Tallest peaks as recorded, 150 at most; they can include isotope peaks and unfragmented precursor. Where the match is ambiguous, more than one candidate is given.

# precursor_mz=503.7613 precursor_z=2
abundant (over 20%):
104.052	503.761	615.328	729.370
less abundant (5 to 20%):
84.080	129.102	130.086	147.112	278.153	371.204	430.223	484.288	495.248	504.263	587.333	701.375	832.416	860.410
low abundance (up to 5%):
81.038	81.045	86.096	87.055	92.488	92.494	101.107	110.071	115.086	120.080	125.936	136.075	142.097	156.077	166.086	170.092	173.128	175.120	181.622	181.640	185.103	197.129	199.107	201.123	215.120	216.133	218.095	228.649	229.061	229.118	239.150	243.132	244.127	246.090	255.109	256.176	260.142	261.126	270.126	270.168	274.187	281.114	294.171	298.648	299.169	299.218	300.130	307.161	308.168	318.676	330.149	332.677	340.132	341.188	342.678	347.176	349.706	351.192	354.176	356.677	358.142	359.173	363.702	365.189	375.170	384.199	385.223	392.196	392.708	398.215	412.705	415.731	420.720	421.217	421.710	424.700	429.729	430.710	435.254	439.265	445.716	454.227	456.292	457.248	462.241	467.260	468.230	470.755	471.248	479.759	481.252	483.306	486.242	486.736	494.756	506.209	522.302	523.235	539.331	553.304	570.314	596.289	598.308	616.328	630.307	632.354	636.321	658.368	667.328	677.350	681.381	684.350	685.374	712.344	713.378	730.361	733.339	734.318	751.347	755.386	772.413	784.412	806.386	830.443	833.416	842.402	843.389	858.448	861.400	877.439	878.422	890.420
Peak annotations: 147.112 = y(1)+ +K, 278.153 = y(2)+ +M, 392.196 = y(3)+ +N, 523.235 = y(4)+ +M, 636.321 = y(5)+ +L, 751.347 = y(6)+ +D, 454.227 = y(7)++ +R, 256.176 = b(2)+ +VR, 371.204 = b(3)+ +D, 484.288 = b(4)+ +L, 615.328 = b(5)+ +M, 308.168 = b(5)++, 729.370 = b(6)+ +N, 365.189 = b(6)++, 860.410 = b(7)+ +M, 430.710 = b(7)++, 129.102 = y(1)-H2O+, 130.086 = y(1)-NH3+, 260.142 = y(2)-H2O+, 261.126 = y(2)-NH3+, 375.170 = y(3)-NH3+, 506.209 = y(4)-NH3+, 733.339 = y(6)-H2O+, 734.318 = y(6)-NH3+, 890.420 = y(7)-NH3+, 445.716 = y(7)-NH3++, 239.150 = b(2)-NH3+, 354.176 = b(3)-NH3+, 467.260 = b(4)-NH3+, 712.344 = b(6)-NH3+, 356.677 = b(6)-NH3++, 842.402 = b(7)-H2O+, 843.389 = b(7)-NH3+, 456.292 = a(4)+, 587.333 = a(5)+, 701.375 = a(6)+, 832.416 = a(7)+, 494.756 = p-H2O++, 495.248 = p-NH3++, 503.761 = p++, 201.123 = internal-DL-CO, 218.095 = internal-MN-CO, 229.118 = internal-DL, 246.090 = internal-MN, 359.173 = internal-LMN, 84.080 = imm K-NH3, 86.096 = imm L/I, 87.055 = imm N, 101.107 = imm K, 104.052 = imm M, 504.263 = p++ isotope, 616.328 = b(5)+ isotope, 833.416 = a(7)+ isotope
What it could be:
  VRDLMNMK [almost certain, 99%]
Intensity explained: 81%
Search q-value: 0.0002
Residues whose order the peaks leave open: none

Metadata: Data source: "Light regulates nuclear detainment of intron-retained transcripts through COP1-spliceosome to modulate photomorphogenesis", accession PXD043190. The sample analysed here came from Arabidopsis thaliana. Experimental condition: genotype: DCS3 overexpression (HA tag); treatment: immunoprecipitation bait DCS3 (HA tag). The peptides result from digestion with trypsin. Spectra were recorded on Orbitrap Fusion using HCD fragmentation.